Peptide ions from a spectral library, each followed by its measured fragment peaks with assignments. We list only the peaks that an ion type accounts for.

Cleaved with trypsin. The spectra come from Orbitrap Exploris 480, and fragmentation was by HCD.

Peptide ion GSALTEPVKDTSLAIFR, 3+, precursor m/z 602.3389
117.067[1047] a2, 120.081[7250] Imm-F
145.062[2091] b2, 157.135[2059] int(AL-CO)
169.135[2220] int(PV-CO), 175.120[2736] y1
185.130[1091] int(AL), 197.130[3186] int(PV)
198.088[6114] b3-H2O, 203.104[1011] int(TE-CO)
216.099[2288] b3, 231.099[1311] int(TE)
435.274[2258] y3, 506.311[4832] y4
525.803[3450] y9++, 619.402[2288] y5
623.865[10000] y11++, 679.381[3532] y12-H2O++
706.435[2359] y6, 738.910[5391] y13++
795.455[4386] y14++, 807.477[2430] y7
830.967[3159] y15++, 922.502[4659] y8
1050.603[3061] y9, 1246.729[1622] y11
Reliability: high

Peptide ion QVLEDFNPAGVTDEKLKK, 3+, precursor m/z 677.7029
101.072[1665] a1, 120.082[3868] Imm-F
129.103[7539] y1-H2O, 147.114[3439] y1
200.141[8376] a2, 210.124[1346] b2-H2O
215.140[3270] int(LE-CO), 226.119[1268] int(PAG)
228.136[2930] b2, 243.136[2928] int(LE)
245.080[1279] int(ED), 262.119[1504] int(FN)
283.141[1304] int(NPA), 324.196[2182] b3-NH3
358.164[2443] int(LED), 431.262[1546] y7++
509.307[1552] y9++, 567.280[2092] b5-H2O
593.349[8707] y11++, 645.443[1587] y5
650.367[2382] y12++, 672.028[3681] p-NH3+++
714.356[1542] b6-H2O, 715.390[1322] y13-NH3++
723.909[2335] y13++, 772.904[1888] y14-NH3++
781.421[3211] y14++, 828.390[7219] b7-H2O
837.427[1975] y15-NH3++, 845.950[3832] y15++
861.517[5614] y7, 902.479[3784] y16++
1017.604[10000] y9, 1053.515[1564] b10-H2O
1088.637[2322] y10, 1185.690[7891] y11
Reliability: high

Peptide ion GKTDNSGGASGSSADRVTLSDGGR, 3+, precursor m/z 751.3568
175.121[2279] y1, 186.125[4631] b2
202.084[1460] int(SGG), 230.079[4037] int(DGG)
289.164[4057] y3, 386.168[4732] b9-NH3++
402.199[1573] b4, 480.767[1524] y9++
586.249[6207] b6-NH3, 689.335[1156] y14++
732.862[2900] y15++, 745.355[4519] p-H2O+++
745.691[7228] p-NH3+++, 768.378[2102] y16++
796.890[2451] y17++, 825.397[7516] y18++
868.914[6293] y19++, 925.939[5815] y20++
983.455[6211] y21++, 1025.464[2368] y22-NH3++
1033.984[10000] y22++
Reliability: high

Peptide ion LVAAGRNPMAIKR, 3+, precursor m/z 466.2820
175.120[1123] y1, 185.166[2661] a2
213.161[934] b2, 425.228[199] int(GRNP)
487.338[271] y4, 521.803[368] y9++
557.321[1125] y10++, 584.327[614] y11-NH3++
592.841[10000] y11++, 633.860[193] y12-NH3++
642.376[2026] y12++, 715.439[224] y6
829.478[196] y7
Reliability: high

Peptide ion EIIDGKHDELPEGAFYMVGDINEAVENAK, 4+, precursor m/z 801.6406
102.056[2184] a1, 104.054[6204] Imm-M
120.081[7784] Imm-F, 129.103[4663] y1-H2O
136.077[10000] Imm-Y, 147.114[3099] y1
201.125[2757] y2-NH3, 215.140[4632] a2
243.137[2742] b2, 332.194[1528] y3
461.239[4958] y4, 560.312[3735] y5
631.342[6490] y6, 752.866[4100] b14++
753.371[4123] b14++ M+1, 760.389[3968] y7
817.396[3394] b15-H2O++, 826.407[8976] b15++
874.429[7396] y8, 898.928[2396] b16-H2O++
899.437[4199] b16-NH3++, 907.941[5515] b16++
964.455[2023] b17-H2O++, 964.962[2769] b17-NH3++
973.462[4334] b17++, 1109.001[3088] b20++
1150.558[3214] b10, 1159.569[5568] y11
Reliability: high